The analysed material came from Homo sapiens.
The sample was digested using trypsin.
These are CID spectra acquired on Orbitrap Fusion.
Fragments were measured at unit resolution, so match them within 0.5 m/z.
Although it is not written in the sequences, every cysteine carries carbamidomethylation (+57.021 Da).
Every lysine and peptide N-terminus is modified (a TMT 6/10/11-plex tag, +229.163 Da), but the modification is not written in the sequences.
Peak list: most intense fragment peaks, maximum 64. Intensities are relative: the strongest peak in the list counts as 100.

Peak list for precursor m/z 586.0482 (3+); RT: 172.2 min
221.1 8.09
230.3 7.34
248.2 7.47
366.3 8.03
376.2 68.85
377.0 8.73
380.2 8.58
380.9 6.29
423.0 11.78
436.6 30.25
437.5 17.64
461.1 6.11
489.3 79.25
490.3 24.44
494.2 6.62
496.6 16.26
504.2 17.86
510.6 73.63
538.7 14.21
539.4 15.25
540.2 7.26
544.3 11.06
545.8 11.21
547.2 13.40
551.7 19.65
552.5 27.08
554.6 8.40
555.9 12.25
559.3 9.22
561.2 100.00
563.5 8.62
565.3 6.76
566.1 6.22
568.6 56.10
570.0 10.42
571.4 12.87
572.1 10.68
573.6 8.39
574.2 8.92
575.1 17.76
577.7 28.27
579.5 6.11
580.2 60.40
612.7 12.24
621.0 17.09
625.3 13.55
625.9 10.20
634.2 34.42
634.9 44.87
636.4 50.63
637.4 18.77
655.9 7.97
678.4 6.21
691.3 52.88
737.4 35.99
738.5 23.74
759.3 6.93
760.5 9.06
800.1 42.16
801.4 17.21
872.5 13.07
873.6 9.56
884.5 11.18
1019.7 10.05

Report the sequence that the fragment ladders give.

The precursor at m/z 586.0482, charge 3+, has a neutral mass of 1755.123 Da.

y ions: C-terminus first, starting mass water plus a proton (19.018):
y1 376.2: +357.2 = K(+229.16)
y2 489.3: +113.1 = L/I
y3 636.4: +147.1 = F
y4 737.4: +101.0 = T
y5 884.5: +147.1 = F
From the last y ion to the intact peptide (MH+): 871.6 = an open gap

Here is the b series, read from the N-terminus and starting from a proton (1.007):
b(n) 759.3: +758.3 = an open gap
b(n) 872.5: +113.2 = L/I
b(n) 1019.7: +147.2 = F

Result: <gap 758.3>LFTFLK, incomplete where a mass is shown. I and L are not distinguished.

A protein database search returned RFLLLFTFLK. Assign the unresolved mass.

Gap 758.3 -> (tmt)-RFLL (758.501)
Peptide mass: 1755.122 Da (calculated).

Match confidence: 99%
Peak identities: 561.2 = b7 2+, 489.3 = y2, 510.6 = b6 2+, 376.2 = y1, 580.2 = parent-H2O 3+, 691.3 = b9 2+, 636.4 = y3, 737.4 = y4, 634.2 = b8 2+, 436.6 = b5 2+, 490.3 = y2 iso1, 637.4 = y3 iso1, 872.5 = b5, 555.9 = y7 2+, 612.7 = y8 2+, 884.5 = y5, 1019.7 = b6, 377.0 = y1 iso1, 380.2 = b4 2+, 759.3 = b4